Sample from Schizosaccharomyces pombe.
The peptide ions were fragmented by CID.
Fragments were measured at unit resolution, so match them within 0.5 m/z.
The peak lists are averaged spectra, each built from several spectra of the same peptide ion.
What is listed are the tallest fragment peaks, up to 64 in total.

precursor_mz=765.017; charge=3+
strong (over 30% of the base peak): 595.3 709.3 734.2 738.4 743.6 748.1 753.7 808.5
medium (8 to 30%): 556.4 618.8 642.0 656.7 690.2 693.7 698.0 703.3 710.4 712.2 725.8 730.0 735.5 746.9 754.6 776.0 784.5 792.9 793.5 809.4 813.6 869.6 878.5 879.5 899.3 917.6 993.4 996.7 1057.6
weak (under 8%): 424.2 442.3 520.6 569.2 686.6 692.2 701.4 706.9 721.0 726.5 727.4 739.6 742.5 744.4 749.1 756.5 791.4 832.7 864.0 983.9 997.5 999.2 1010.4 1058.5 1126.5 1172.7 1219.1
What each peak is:
595.3,y(5)
709.3,y(6)
808.5,y(7)
879.5,y(8)
993.4,y(9)
618.8,y(11)++
698.0,y(13)++
442.3,b(4)
556.4,b(5)
1057.6,b(10)
743.6,b(14)++
792.9,b(15)++
878.5,b(17)++
791.4,y(7)-NH3
917.6,y(17)-H2O++
642.0,b(12)-H2O++
869.6,y(16)++ or b(17)-H2O++
710.4,y(6) M+1
809.4,y(7) M+1
1058.5,b(10) M+1
Possible peptides: {"QSLLNTQNSANENAVNGM[+15.9949]EDK": "99%"}
Modifications: oxidation on M18; Theoretical neutral mass: 2292.0288 Da; Source protein: Glucosidase 2 subunit beta (gtb1, Q9USH8); Residues: 479-499; Species: Schizosaccharomyces pombe; Residues the ladder does not order: Q1-L4, T6-N8, S9-A10, N11-E12, M18-K21